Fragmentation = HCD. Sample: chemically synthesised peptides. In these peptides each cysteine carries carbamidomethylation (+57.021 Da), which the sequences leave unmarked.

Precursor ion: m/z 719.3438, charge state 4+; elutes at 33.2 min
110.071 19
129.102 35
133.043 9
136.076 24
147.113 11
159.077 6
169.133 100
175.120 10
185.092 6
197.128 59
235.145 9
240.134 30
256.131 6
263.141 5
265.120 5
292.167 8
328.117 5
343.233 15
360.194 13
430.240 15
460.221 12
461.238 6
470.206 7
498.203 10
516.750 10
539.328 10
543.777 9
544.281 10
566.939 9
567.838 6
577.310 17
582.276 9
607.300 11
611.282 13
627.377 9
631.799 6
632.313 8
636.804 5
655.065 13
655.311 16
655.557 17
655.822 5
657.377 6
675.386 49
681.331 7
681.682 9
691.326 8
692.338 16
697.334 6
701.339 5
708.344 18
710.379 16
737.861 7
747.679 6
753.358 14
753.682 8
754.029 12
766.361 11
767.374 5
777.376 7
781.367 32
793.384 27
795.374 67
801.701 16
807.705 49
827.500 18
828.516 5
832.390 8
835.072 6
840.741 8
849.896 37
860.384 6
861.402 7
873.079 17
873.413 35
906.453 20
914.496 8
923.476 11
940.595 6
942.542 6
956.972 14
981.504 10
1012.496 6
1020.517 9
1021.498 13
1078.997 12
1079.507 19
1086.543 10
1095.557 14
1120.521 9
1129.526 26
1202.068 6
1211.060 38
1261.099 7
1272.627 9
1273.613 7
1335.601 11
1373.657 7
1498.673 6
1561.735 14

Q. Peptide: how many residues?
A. The peptide has 26 residues.

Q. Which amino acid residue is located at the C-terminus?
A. It is arginine (R).

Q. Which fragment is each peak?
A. 175.120 -> y1, 460.221 -> y4, 607.300 -> y5, 708.344 -> y6, 795.374 -> y7, 923.476 -> y8, 1086.543 -> y9, 543.777 -> y9++, 1272.627 -> y11, 636.804 -> y11++, 1373.657 -> y12, 737.861 -> y13++, 1561.735 -> y14, 781.367 -> y14++, 849.896 -> y15++, 566.939 -> y15+++, 906.453 -> y16++, 956.972 -> y17++, 1021.498 -> y18++, 681.331 -> y18+++, 1078.997 -> y19++, 1129.526 -> y20++, 753.358 -> y20+++, 1211.060 -> y21++, 807.705 -> y21+++, 840.741 -> y22+++, 873.079 -> y23+++, 655.065 -> y23++++, 159.077 -> b2, 691.326 -> y6-NH3, 777.376 -> y7-H2O, 1012.496 -> y18-H2O++, 1120.521 -> y20-H2O++, 1202.068 -> y21-H2O++, 240.134 -> b3-H2O, 169.133 -> int(VP-CO), 197.128 -> int(VP), 235.145 -> int(VY-CO), 263.141 -> int(VY), 265.120 -> int(YT), 292.167 -> int(YK), 360.194 -> int(PVY), 110.071 -> immonium H, 136.076 -> immonium Y, 544.281 -> y9++ M+1, 655.311 -> y23++++ M+1, 655.557 -> y23++++ M+2, 873.413 -> y23+++ M+1, 1079.507 -> y19++ M+1

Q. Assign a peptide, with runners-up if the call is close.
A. ASVPVYTDETLHSTTGEYKSTFNGNR (99%)